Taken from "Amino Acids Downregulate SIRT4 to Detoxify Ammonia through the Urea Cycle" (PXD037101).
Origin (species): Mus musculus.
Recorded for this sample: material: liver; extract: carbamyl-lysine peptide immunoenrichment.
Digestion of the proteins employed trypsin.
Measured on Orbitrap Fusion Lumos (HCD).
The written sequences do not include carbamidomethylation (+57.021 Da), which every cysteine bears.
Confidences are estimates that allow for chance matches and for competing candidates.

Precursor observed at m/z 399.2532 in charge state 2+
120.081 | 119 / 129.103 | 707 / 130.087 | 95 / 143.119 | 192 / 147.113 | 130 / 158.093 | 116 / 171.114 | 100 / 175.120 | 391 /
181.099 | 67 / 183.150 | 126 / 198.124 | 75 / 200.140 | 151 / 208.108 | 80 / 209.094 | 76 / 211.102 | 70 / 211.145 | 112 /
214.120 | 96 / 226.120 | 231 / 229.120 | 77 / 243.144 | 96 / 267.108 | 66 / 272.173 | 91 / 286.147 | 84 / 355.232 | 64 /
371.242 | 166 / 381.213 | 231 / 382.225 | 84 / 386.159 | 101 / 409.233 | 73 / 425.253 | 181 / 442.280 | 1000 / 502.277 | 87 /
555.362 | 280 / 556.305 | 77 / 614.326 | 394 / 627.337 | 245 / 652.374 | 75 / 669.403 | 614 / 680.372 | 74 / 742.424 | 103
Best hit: KNIPLGR
Match confidence: confident, 99%
Calculated mass: 796.4919 Da
Error: -0.1 ppm
Explained intensity: 49%
Bond coverage: 4 of 6
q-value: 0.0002
Protein match: 3-oxoacyl-[acyl-carrier-protein] reductase (Cbr4, Q91VT4)
Residues whose order the peaks leave open: P4-G6
Assigned peaks:
- 175.120: y1
- 442.280: y4
- 555.362: y5
- 669.403: y6
- 243.144: b2
- 158.093: y1-NH3
- 425.253: y4-NH3
- 652.374: y6-NH3
- 226.120: b2-NH3
- 143.119: int. LG-CO
- 171.114: int. LG
- 183.150: int. IP-CO
- 211.145: int. IP